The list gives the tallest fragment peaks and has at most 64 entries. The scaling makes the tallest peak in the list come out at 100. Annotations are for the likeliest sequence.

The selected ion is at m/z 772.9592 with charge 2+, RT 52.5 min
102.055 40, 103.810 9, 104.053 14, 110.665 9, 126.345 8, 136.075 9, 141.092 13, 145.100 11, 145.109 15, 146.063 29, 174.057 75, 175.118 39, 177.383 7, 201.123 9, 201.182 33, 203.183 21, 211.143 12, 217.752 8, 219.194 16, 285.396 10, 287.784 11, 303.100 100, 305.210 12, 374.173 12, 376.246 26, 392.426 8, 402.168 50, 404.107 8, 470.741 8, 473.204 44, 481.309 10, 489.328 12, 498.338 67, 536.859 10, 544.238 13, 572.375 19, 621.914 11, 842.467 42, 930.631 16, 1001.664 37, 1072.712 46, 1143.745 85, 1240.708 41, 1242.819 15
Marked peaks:
mz,ion
102.06,imm(E)
104.05,imm(M)
146.06,a1
174.06,b1
175.12,y1
211.14,int(PI)
303.10,b2
305.21,tag ion
374.17,a3
402.17,b3
473.20,b4
481.31,y4-NH3
498.34,y4
536.86,y7^2+
544.24,b5
572.38,y8^2+
621.91,y9^2+
930.63,y5
1001.66,y6
1072.71,y7
1143.75,y8
1242.82,y9
Best hit: (ac)-MEVAAAK(itraq8)PILR
Confidence in the match: near certain, 99%
Monoisotopic mass: 1543.9063 Da | Mass error: -1.6 ppm | Explained intensity: 69% | Residues whose order the peaks leave open: P8-L10

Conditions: The sample material stems from Triticum aestivum. For digestion, trypsin was used. The mass spectrometer was Q Exactive HF.